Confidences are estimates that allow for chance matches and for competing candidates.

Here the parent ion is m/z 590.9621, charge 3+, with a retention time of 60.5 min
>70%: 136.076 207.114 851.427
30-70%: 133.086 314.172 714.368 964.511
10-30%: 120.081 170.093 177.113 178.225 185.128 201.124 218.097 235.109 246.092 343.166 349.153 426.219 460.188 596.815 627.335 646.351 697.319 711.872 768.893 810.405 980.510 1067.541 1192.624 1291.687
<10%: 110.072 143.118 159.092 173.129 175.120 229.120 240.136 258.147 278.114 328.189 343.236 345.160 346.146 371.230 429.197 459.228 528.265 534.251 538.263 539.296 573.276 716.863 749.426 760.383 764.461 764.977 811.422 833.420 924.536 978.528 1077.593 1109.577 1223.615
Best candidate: AYNMVDIIHSVVDER(+10.01) - high
PTMs: a heavy SILAC label on R15 | Molecular formula: C70[13C]6H121N17[15N]4O25S | Theoretical neutral mass: 1769.8646 Da | Cleavages seen: 13 of 14
Matched peaks:
mz,ion
185.128,y1
314.172,y2
429.197,y3
528.265,y4
627.335,y5
714.368,y6
851.427,y7
426.219,y7^2
964.511,y8
1077.593,y9
539.296,y9^2
1192.624,y10
596.815,y10^2
1291.687,y11
646.351,y11^2
711.872,y12^2
768.893,y13^2
235.109,b2
349.153,b3
833.420,y7-H2O
760.383,y13-NH3^2
207.114,a2
201.124,internal-DI-CO
218.097,internal-NM-CO
229.120,internal-DI
246.092,internal-NM
278.114,internal-YN
328.189,internal-VDI
345.160,internal-NMV
346.146,internal-MVD
459.228,internal-MVDI
460.188,internal-NMVD
110.072,H immonium
136.076,Y immonium

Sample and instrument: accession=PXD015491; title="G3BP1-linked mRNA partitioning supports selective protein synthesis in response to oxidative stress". In terms of species, the sample is from Homo sapiens. The study asks how the stress granule nucleator G3BP1 partitions mRNAs and proteins under arsenite-induced oxidative stress in prostate cancer PC-3 cells. For proteomics, APEX proximity labelling compared heavy SILAC cells expressing APEX-G3BP1 with light SILAC cells expressing empty APEX vector, with or without arsenite. Biotinylated proteins were pulled down with streptavidin and the light and heavy samples were mixed per run. Conditions of this sample: strain: PC-3; material: cells; extract: streptavidin pull-down of APEX-biotinylated proteins; silac mix: light empty-vector APEX control and heavy APEX-G3BP1. Protease used: trypsin. Mass spectrometer Orbitrap Fusion Lumos, fragmentation HCD.